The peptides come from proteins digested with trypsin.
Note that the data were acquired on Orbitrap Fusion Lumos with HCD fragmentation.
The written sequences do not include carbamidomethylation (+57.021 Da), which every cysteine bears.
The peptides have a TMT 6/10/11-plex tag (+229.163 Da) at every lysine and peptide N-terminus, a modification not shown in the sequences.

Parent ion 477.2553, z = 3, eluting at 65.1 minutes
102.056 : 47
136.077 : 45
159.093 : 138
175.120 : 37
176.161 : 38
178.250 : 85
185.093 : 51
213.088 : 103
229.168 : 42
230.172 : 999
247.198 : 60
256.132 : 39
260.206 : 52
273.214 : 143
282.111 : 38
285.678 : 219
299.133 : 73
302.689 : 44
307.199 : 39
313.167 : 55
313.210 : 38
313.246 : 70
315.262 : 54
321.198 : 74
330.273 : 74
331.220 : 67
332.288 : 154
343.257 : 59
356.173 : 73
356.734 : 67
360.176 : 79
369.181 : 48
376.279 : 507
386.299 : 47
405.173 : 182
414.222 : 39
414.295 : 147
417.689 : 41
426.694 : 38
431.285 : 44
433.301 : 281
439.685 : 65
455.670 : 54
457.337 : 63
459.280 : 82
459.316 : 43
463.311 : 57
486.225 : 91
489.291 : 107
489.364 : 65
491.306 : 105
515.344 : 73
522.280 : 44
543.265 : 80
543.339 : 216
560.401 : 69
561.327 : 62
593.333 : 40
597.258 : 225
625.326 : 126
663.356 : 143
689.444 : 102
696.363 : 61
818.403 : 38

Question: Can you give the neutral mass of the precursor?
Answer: 1428.744 Da, where the mass equals 3 times (m/z − 1.00728).

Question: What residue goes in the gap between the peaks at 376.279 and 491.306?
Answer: The observed gap, 115.027, agrees with the residue mass of aspartate (D), 115.027.

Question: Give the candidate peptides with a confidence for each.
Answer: TFM[Oxidation]AAGDDK 0.99

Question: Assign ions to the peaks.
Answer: {"230.172": "tag ion", "331.220": "b1+", "376.279": "y1+", "491.306": "y2+", "561.327": "b3-CH4SO+", "625.326": "b3+", "663.356": "y4+", "696.363": "b4+"}

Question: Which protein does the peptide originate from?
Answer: TRAP dicarboxylate transporter-DctP subunit (Dhaf_1793, B8FQE9), residues 142 to 150.

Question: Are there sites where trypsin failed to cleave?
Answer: The peptide contains none.